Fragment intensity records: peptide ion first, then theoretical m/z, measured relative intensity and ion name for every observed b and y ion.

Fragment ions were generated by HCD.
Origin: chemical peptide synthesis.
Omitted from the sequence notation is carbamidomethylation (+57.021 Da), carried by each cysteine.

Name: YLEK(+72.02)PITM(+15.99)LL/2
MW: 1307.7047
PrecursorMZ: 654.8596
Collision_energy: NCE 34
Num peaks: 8
132.102 226 y1
245.186 758 y2
277.155 545 b2
406.197 221 b3
606.313 999 b4
703.406 253 y6
816.450 296 b6
1064.533 170 b8

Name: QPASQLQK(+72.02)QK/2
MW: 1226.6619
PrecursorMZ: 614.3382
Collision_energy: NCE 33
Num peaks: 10
147.113 986 y1
226.119 267 b2
275.171 348 y2
384.188 245 b4
475.287 884 y3
603.346 655 y4
716.430 999 y5
844.489 278 y6
931.521 434 y7
1002.558 764 y8

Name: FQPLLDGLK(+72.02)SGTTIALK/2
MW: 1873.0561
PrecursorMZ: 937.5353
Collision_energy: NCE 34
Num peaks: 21
147.113 335 y1
260.197 272 y2
276.134 999 b2
331.234 424 y3
373.187 87 b3
444.318 183 y4
495.795 30 y9++
545.366 172 y5
599.355 73 b5
646.413 86 y6
703.435 351 y7
790.467 719 y8
799.972 267 y15++
884.488 35 b8
990.583 679 y9
1103.667 145 y10
1160.688 670 y11
1275.715 704 y12
1388.800 535 y13
1501.884 116 y14
1598.936 521 y15

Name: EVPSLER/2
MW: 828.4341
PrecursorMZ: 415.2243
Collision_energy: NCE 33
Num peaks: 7
175.119 999 y1
229.118 38 b2
301.169 22 y5++
304.162 158 y2
326.171 21 b3
417.246 621 y3
526.287 24 b5

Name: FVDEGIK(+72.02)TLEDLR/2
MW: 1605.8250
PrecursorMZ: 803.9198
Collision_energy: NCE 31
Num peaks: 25
175.119 498 y1
247.144 282 b2
288.203 832 y2
362.171 310 b3
403.230 193 y3
473.764 27 y7++
491.214 85 b4
530.306 54 y8++
532.273 165 y4
538.287 294 b9++
548.235 182 b5
623.338 59 y10++
645.357 416 y5
660.322 56 b11++
661.319 104 b6
746.404 899 y6
861.435 34 b7
946.520 999 y7
962.483 13 b8
1059.604 215 y8
1116.626 452 y9
1204.610 67 b10
1245.668 145 y10
1360.695 634 y11
1459.764 36 y12

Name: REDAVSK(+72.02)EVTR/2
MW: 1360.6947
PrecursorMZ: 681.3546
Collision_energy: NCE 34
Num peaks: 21
175.119 320 y1
276.167 9 y2
286.151 37 b2
375.235 53 y3
401.178 178 b3
472.215 16 b4
494.241 11 b8++
504.278 245 y4
571.283 39 b5
594.299 11 b10++
603.304 3 y10++
704.394 999 y5
791.426 42 y6
858.432 42 b7
890.494 23 y7
961.531 189 y8
987.474 105 b8
1076.558 46 y9
1086.543 53 b9
1187.590 58 b10
1205.601 76 y10

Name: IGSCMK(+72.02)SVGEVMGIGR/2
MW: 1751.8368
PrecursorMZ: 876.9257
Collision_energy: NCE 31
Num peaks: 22
171.113 105 b2
175.119 224 y1
232.140 407 y2
258.145 78 b3
345.224 31 y3
402.246 250 y4
418.175 32 b4
533.286 239 y5
549.216 157 b5
632.355 168 y6
761.397 144 y7
791.873 42 y14++
818.419 838 y8
917.487 391 y9
935.432 6 b8
992.454 18 b9
1004.519 999 y10
1204.635 410 y11
1335.676 300 y12
1351.605 6 b12
1578.732 2 b15
1639.760 17 y15

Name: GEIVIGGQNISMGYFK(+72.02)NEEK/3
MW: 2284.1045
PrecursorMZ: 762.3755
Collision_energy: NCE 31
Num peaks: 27
147.113 377 y1
187.071 344 b2
276.155 117 y2
300.155 999 b3
399.224 580 b4
433.716 83 y6++
515.248 15 y7++
519.241 281 y4
569.329 30 b6
626.351 60 b7
652.795 24 y10++
719.357 302 y5
754.409 72 b8
830.388 11 y13++
866.425 316 y6
868.452 56 b9
887.409 51 y15++
981.536 13 b10
993.485 55 y17++
1029.489 198 y7
1086.510 530 y8
1217.551 210 y9
1256.630 10 b13
1304.583 386 y10
1417.667 54 y11
1419.694 9 b14
1886.895 21 y16

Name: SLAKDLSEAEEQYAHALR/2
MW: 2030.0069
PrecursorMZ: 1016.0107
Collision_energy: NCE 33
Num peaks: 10
175.119 495 y1
201.123 84 b2
272.160 133 b3
288.203 183 y2
496.299 217 y4
567.336 347 y5
730.399 217 y6
844.441 97 b8
987.501 227 y8
1044.521 999 b10

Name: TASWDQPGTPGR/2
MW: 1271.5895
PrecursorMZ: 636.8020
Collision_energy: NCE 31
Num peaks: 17
173.092 290 b2
175.119 279 y1
232.140 39 y2
260.124 133 b3
329.193 447 y3
356.690 10 y7++
430.241 48 y4
487.262 95 y5
550.760 22 y10++
561.230 55 b5
584.315 999 y6
689.289 31 b6
712.374 321 y7
827.401 406 y8
843.363 2 b8
1013.480 117 y9
1100.512 148 y10

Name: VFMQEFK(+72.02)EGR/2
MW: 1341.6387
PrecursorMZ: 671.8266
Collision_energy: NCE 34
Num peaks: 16
175.119 126 y1
232.140 207 y2
247.144 549 b2
354.687 30 y5++
361.183 172 y3
378.185 34 b3
483.238 19 y7++
506.243 11 b4
548.758 10 y8++
561.299 233 y4
635.286 9 b5
708.367 530 y5
837.410 774 y6
965.469 725 y7
1096.509 999 y8
1243.578 165 y9

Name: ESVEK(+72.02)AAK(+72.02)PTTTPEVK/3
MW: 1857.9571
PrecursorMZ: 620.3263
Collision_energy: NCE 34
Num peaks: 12
147.113 999 y1
217.082 297 b2
246.181 82 y2
316.150 506 b3
445.193 179 b4
645.309 87 b5
694.351 111 b12++
707.893 658 y12++
772.414 204 y13++
807.399 207 b14++
1414.779 167 y12
1484.748 54 b13